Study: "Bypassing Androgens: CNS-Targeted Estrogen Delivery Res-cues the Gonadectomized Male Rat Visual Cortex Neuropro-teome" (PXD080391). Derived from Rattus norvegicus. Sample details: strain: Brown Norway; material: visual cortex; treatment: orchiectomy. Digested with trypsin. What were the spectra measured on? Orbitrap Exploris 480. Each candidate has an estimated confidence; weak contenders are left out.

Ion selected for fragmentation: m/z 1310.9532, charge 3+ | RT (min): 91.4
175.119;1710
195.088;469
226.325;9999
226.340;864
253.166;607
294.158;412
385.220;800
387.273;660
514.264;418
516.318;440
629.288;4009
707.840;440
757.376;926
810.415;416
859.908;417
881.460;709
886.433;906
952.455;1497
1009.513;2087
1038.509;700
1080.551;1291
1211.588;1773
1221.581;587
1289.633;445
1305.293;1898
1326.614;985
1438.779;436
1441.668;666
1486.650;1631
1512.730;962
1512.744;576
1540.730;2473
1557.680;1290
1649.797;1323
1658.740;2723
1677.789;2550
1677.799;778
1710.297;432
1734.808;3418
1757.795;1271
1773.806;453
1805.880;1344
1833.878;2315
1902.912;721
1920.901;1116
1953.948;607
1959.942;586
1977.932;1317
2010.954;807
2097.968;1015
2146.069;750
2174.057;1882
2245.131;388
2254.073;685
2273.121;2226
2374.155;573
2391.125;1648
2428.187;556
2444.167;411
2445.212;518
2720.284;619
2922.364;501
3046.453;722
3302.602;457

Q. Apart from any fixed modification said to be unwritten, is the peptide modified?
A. Yes, this peptide has carbamidomethylation on C24.

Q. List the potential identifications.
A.
1. IRDEDKESTFGYVHGVSGPVVTAC(+57.02)DMAGAAMYELVR (prob. 0.99)

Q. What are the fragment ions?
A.
m/z 629.288: b5
m/z 1734.808: b15
m/z 1658.740: y15
m/z 1677.789: b14
m/z 1540.730: b13
m/z 1833.878: b16
m/z 2273.121: b21
m/z 1009.513: y9
m/z 1305.293: parent-NH3+++
m/z 2174.057: b20
m/z 1211.588: y11
m/z 175.119: y1
m/z 2391.125: y23
m/z 1486.650: y13
m/z 952.455: b17-NH3++
m/z 1805.880: a16
m/z 1649.797: a14
m/z 1977.932: b18
m/z 1080.551: y10
m/z 1557.680: y14
m/z 1757.795: y16
m/z 1920.901: b17
m/z 2097.968: y20
m/z 1326.614: y12
m/z 1512.730: a13
m/z 757.376: b6
m/z 886.433: b7
m/z 2010.954: y19
m/z 385.220: b3
m/z 2146.069: a20
m/z 1902.912: b17-H2O
m/z 881.460: y7
m/z 2254.073: y22
m/z 1441.668: b12
m/z 387.273: y3
m/z 2720.284: b25
m/z 253.166: b2-NH3
m/z 1953.948: y18
m/z 1221.581: b10
m/z 1959.942: b18-H2O
m/z 2374.155: b22
m/z 2428.187: b23-NH3
m/z 2445.212: b23
m/z 2922.364: b27
m/z 195.088: int HG
m/z 3302.602: y31
m/z 1773.806: y33++
m/z 516.318: y4
m/z 514.264: b4
m/z 810.415: y6
m/z 294.158: int VHG
m/z 2245.131: a21

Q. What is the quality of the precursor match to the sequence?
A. Calc. m/z 1310.9535, error -0.2 ppm.